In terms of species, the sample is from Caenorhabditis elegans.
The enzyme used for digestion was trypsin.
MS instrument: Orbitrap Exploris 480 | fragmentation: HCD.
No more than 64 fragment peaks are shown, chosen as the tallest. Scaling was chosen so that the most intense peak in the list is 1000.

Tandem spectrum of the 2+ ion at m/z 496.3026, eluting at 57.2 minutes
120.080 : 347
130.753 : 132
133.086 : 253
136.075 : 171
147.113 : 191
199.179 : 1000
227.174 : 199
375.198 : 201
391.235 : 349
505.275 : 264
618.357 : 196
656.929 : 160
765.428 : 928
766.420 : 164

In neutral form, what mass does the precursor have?
Neutral mass = 2 × (m/z − 1.00728) = 990.591 Da.

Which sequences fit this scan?
LIFINPFK
ID confidence: 0.99

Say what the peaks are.
120.08 -> imm(F), 147.11 -> y1, 199.18 -> a2, 227.17 -> b2, 391.24 -> y3, 505.28 -> y4, 618.36 -> y5, 765.43 -> y6

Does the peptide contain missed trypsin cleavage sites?
No site was missed.

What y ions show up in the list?
y1, y3, y4, y5 and y6.